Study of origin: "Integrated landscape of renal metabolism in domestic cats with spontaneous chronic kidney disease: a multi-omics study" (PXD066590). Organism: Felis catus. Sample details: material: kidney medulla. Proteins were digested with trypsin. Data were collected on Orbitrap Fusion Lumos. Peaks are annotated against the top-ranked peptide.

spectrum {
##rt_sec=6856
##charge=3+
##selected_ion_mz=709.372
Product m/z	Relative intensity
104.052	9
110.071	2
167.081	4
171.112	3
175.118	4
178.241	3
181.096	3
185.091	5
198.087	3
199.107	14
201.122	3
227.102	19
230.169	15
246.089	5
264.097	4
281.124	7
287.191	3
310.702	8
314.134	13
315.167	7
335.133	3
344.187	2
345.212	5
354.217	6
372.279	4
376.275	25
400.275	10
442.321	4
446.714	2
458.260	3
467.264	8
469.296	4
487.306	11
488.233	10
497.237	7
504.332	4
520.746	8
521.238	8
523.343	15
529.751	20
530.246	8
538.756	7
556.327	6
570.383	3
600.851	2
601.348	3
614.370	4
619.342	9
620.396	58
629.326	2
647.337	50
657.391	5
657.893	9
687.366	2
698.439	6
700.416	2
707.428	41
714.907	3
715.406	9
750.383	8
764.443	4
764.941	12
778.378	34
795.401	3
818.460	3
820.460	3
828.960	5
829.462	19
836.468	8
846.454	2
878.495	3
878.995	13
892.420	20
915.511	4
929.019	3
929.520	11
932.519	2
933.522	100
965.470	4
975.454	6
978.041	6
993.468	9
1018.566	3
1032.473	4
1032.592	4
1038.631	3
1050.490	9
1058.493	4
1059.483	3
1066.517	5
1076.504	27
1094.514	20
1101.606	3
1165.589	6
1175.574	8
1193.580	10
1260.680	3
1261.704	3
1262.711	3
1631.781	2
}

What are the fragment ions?
imm. M at 104.052, internal SP-H2O at 167.081, internal SP at 185.091, internal PE-CO at 199.107, internal IS at 201.122, internal PE at 227.102, tag ion at 230.169, internal MN at 246.089, b1 at 287.191, y3(2+) at 310.702, internal PES at 314.134, y4-H2O(2+) at 345.212, y4(2+) at 354.217, a2 at 372.279, y1 at 376.275, b2 at 400.275, y6-H2O(2+) at 458.260, y6(2+) at 467.264, b3-H2O at 469.296, b3 at 487.306, y2 at 523.343, a4 at 619.342, y3 at 620.396, b4-H2O at 629.326, b4 at 647.337, y4 at 707.428, a5 at 750.383, b5 at 778.378, y5-H2O at 818.460, y5 at 836.468, b6 at 892.420, y6-H2O at 915.511, y6 at 933.522, a7 at 965.470, b7-H2O at 975.454, b7 at 993.468, y7 at 1032.592, a8 at 1066.517, b8-H2O at 1076.504, b8 at 1094.514, a9 at 1165.589, b9-H2O at 1175.574, b9 at 1193.580

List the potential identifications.
(tmt)-GISC(cam)MNTTVPESPFK(tmt)
Probability: 99%
Alternative assignments: none

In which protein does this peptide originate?
inorganic diphosphatase (PPA1, A0ABI7YW96), residues 239 to 253.

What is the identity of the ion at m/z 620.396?
The identity of the m/z 620.396 peak is y3: the last 3 residues (PFK), charge 1+.